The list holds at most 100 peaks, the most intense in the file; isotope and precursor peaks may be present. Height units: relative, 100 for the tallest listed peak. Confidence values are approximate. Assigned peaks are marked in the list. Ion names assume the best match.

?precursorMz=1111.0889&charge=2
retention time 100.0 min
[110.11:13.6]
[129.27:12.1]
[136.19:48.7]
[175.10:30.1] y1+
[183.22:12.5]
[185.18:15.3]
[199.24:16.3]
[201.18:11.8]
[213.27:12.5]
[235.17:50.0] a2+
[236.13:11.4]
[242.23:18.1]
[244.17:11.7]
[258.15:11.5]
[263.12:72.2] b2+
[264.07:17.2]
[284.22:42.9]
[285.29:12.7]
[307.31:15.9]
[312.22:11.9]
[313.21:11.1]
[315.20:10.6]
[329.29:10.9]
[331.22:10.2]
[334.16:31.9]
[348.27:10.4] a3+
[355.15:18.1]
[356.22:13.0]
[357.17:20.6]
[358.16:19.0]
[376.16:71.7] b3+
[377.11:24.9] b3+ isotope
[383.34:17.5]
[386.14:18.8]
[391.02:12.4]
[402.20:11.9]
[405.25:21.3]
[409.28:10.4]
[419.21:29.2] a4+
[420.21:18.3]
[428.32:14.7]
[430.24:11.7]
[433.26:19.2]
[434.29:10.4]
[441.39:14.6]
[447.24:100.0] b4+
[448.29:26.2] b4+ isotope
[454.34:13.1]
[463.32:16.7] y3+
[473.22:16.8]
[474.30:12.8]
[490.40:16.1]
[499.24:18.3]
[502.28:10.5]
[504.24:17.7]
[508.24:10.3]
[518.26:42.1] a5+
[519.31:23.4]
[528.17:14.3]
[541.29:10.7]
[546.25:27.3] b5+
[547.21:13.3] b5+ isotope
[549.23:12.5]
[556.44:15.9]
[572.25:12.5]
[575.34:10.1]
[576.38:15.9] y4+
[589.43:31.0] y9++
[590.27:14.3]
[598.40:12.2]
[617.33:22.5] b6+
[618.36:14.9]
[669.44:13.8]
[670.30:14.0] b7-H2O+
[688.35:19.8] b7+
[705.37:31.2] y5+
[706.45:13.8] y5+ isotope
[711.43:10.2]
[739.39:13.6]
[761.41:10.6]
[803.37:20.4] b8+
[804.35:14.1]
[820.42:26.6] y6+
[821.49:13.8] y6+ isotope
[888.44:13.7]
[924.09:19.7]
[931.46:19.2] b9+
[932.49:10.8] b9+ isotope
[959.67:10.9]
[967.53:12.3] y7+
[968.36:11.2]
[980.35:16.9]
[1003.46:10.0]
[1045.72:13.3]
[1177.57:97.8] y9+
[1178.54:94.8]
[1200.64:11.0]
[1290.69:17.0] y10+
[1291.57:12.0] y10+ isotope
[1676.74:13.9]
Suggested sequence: YVLAVAADQLPLFDELC(+57.02)KR [99%]
Modified residues: carbamidomethylation on C17 | Formula: C101H161N25O29S | Calculated mass: 2220.1613 Da | Precursor mass error: +0.9 ppm | Bonds covered: 15 of 18 | Observed mass: 2220.163 Da | Residues the ladder does not order: Y1-V2, P11-L12, C17-K18

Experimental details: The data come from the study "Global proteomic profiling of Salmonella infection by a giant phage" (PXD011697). The sample was prepared from Salmonella phage SPN3US. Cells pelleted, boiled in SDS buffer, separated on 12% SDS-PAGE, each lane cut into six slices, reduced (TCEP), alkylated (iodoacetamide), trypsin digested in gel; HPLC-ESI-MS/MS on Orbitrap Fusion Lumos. The peptides result from digestion with trypsin. The instrument used was Orbitrap Fusion Lumos. Expect fragment mass errors of up to 0.5 m/z.